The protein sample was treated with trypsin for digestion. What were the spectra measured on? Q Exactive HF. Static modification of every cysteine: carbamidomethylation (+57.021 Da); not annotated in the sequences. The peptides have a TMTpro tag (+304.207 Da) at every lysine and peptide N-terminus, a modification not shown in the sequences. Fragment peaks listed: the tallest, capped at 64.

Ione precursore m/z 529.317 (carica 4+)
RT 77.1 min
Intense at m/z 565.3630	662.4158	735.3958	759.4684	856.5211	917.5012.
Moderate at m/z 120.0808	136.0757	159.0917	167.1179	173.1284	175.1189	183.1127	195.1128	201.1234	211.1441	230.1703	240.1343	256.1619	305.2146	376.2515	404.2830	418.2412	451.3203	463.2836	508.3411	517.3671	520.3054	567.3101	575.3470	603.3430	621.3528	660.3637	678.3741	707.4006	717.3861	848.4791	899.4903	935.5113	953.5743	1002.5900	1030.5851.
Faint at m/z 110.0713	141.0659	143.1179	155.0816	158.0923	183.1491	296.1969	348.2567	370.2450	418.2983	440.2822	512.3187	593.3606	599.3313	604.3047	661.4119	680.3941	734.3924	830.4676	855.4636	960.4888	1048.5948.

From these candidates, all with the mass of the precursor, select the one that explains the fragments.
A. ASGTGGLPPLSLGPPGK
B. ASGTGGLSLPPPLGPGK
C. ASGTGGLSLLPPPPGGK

Result: C, ASGTGGLSLLPPPPGGK. Matched ions (b and y): 10 for A, 12 for B and 16 for C.

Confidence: 99%
Peaks accounted for: 451.3203 y1+ | 508.3411 y2+ | 565.3630 y3+ | 662.4158 y4+ | 759.4684 y5+ | 856.5211 y6+ | 953.5743 y7+ | 376.2515 b1+ | 463.2836 b2+ | 520.3054 b3+ | 621.3528 b4+ | 678.3741 b5+ | 735.3958 b6+ | 848.4791 b7+ | 935.5113 b8+ | 1048.5948 b9+ | 603.3430 b4-H2O+ | 660.3637 b5-H2O+ | 717.3861 b6-H2O+ | 830.4676 b7-H2O+ | 917.5012 b8-H2O+ | 1030.5851 b9-H2O+ | 348.2567 a1+ | 593.3606 a4+ | 707.4006 a6+ | 155.0816 internal-PG | 167.1179 internal-PP-CO | 173.1284 internal-LS-CO | 183.1127 internal-LS-H2O | 183.1491 internal-LP-CO | 195.1128 internal-PP | 201.1234 internal-LS | 211.1441 internal-LP | 305.2146 tag ion